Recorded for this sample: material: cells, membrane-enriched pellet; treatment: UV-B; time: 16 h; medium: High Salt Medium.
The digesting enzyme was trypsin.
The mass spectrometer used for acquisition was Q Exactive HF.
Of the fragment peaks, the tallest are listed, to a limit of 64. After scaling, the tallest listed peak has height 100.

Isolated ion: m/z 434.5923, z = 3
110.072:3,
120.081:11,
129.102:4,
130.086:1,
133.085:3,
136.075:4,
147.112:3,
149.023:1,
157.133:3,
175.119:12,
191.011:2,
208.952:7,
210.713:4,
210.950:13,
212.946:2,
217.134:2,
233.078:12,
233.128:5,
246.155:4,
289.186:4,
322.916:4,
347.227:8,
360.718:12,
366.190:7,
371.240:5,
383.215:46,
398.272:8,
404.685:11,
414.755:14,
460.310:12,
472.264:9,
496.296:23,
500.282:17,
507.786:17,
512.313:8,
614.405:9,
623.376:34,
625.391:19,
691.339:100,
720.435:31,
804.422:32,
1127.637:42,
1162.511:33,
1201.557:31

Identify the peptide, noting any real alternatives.
KAVVNLLEM[Oxidation]LR
Conf.: highly likely, 90%

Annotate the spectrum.
175.12: y1
398.27: b4
507.79: b9^2+
512.31: b5
625.39: b6
1127.64: b10

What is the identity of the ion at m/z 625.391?
What appears at m/z 625.391 is b6, namely the first 6 residues (KAVVNL), charge 1+.

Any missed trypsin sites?
The count is 1, after K1.

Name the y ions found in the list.
y1.